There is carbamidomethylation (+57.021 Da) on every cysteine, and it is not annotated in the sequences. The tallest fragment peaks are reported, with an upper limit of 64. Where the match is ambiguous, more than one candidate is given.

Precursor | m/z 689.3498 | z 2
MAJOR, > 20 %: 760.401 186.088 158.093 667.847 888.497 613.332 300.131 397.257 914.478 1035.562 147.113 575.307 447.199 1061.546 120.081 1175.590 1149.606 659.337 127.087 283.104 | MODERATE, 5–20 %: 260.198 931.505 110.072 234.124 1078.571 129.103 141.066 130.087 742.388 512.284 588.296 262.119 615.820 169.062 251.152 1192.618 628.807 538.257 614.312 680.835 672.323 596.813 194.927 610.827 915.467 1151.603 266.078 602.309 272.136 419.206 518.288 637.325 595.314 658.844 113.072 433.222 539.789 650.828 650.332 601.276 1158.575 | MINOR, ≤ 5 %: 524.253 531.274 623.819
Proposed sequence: NANFK[Carbamyl]FTDHLK
Certainty: 99%
Modifications: carbamylation on K5; Formula: C62H92N18O18; Mass error: +1.0 ppm; Explained intensity: 68%; Backbone bonds with an ion: 9 of 10; Species: Homo sapiens; Precursor neutral mass: 1376.685 Da
Interpreted peaks: imm(H) at 110.072, imm(F) at 120.081, y1-H2O at 129.103, y1-NH3 at 130.087, y1 at 147.113, a2 at 158.093, b2-NH3 at 169.062, b2 at 186.088, internal NF-CO at 234.124, internal HL at 251.152, y2 at 260.198, internal NF at 262.119, a3 at 272.136, b3-NH3 at 283.104, b3 at 300.131, y3 at 397.257, a4 at 419.206, internal NFK[Carbamyl] at 433.222, b4 at 447.199, y4 at 512.284, y8-NH3^2+ at 531.274, y8^2+ at 539.789, y9-NH3^2+ at 588.296, y9^2+ at 596.813, b5-NH3 at 601.276, y5 at 613.332, y10-NH3^2+ at 623.819, precursor-NH3^2+ at 680.835, y6-H2O at 742.388, y6 at 760.401, y7-NH3 at 914.478, y7 at 931.505, y8-NH3 at 1061.546, y8 at 1078.571, y9-NH3 at 1175.590, y9 at 1192.618

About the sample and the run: Species sampled: Homo sapiens. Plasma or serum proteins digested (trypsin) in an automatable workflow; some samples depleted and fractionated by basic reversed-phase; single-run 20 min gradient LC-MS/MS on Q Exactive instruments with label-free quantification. Protease used: trypsin. The method of fragmentation was HCD.